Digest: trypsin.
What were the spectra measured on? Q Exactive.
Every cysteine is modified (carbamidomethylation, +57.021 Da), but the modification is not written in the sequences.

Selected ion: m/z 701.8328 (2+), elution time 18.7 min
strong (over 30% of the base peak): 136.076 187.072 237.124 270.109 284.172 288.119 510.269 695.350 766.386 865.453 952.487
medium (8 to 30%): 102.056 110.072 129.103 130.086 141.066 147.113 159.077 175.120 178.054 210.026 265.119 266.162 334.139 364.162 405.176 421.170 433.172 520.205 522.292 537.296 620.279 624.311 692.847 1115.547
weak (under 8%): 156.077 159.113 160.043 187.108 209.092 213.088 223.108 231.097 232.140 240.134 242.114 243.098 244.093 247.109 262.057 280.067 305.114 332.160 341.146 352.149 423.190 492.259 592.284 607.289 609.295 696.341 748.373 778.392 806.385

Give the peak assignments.
766.386 y7, 952.487 y9, 510.269 y4, 187.072 b2, 288.119 b3, 695.350 y6, 284.172 y2, 865.453 y8, 270.109 b3-H2O, 136.076 Imm-Y, 237.124 internal TY-CO, 624.311 y5, 159.077 a2, 110.072 Imm-H, 1115.547 y10, 129.103 y1-H2O, 265.119 internal TY, 147.113 y1, 266.162 y2-H2O, 364.162 internal PEH, 334.139 internal TYS-H2O, 130.086 y1-NH3, 102.056 Imm-E, 520.205 b5-H2O, 433.172 b4-H2O, 159.113 internal SV-CO, 748.373 y7-H2O, 352.149 internal TYS, 187.108 internal SV, 341.146 internal NPE, 247.109 internal TY-H2O, 213.088 internal ET-H2O, 492.259 y4-H2O, 607.289 y5-NH3, 231.097 internal ET

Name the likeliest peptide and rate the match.
  GETYSVAANPEHK (confidence 99%)

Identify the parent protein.
7alpha-cephem-methoxylase P8 chain (MDCFG202_LOCUS570510, A0A9N8WY69, Gibberella zeae), residues 225 to 237 (shared; other genes: 1).